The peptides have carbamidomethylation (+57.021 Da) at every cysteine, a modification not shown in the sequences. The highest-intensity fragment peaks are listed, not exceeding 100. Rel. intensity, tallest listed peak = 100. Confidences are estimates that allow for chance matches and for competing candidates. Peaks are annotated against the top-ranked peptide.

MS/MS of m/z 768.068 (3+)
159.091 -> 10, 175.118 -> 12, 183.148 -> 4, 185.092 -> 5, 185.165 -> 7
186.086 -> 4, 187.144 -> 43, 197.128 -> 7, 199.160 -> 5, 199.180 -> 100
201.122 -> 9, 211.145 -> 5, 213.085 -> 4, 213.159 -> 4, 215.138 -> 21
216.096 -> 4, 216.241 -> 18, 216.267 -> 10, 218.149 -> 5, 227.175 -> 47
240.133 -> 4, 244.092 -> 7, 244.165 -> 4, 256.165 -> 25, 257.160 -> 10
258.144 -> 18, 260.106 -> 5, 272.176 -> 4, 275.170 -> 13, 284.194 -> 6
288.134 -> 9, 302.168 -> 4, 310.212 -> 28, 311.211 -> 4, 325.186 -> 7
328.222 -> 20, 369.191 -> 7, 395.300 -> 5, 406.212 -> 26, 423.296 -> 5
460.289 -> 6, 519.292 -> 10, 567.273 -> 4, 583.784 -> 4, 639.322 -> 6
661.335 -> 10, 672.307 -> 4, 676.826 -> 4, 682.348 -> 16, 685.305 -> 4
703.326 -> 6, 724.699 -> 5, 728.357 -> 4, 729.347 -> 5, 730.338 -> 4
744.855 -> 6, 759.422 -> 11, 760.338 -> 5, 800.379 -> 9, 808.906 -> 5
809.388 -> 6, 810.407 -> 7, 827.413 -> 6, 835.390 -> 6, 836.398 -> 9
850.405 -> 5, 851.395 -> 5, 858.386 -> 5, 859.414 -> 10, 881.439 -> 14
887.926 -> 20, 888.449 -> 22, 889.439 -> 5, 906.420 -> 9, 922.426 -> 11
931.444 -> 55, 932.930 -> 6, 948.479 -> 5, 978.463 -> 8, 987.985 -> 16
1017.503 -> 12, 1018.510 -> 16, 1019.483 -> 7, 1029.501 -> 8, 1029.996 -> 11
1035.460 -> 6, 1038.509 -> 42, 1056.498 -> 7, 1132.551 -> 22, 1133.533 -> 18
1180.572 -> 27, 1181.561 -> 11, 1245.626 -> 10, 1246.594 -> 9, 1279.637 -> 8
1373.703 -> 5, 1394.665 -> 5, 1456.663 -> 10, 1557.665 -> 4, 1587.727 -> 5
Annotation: {"275.170": "y2 +QK", "406.212": "y3 +M", "519.292": "y4 +L", "682.348": "y5 +Y", "810.407": "y6 +Q", "881.439": "y7 +A", "1018.510": "y8 +H", "1132.551": "y9 +N", "1245.626": "y10 +I", "1373.703": "y11 +Q", "744.855": "y12 2+ +D", "859.414": "y14 2+ +TQ", "887.926": "y15 2+ +G", "931.444": "y16 2+ +S", "987.985": "y17 2+ +I", "1038.509": "y18 2+ +T", "227.175": "b2 +II", "328.222": "b3 +T", "257.160": "y2-H2O", "258.144": "y2-NH3", "800.379": "y13-NH3 2+", "850.405": "y14-H2O 2+", "922.426": "y16-H2O 2+", "1029.501": "y18-H2O 2+", "1029.996": "y18-NH3 2+", "310.212": "b3-H2O", "423.296": "b4-H2O", "199.180": "a2", "187.144": "internal-IT-CO", "197.128": "internal-IT-H2O", "201.122": "internal-IS", "215.138": "internal-IT", "216.096": "internal-QD-CO", "244.092": "internal-QD", "260.106": "internal-MQ", "302.168": "internal-TIS"}
Hits:
1. IITISGTQDQINHAQYLMQK [near certain]
PTMs: none
Chemical formula: C100H164N28O32S
Monoisotopic mass: 2301.1787 Da
Explained intensity: 58%
Bonds covered: 16 of 19
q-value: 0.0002
Measured neutral mass: 2301.182 Da

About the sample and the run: Peptides were generated by digestion with trypsin. Measured on Q Exactive HF-X (HCD).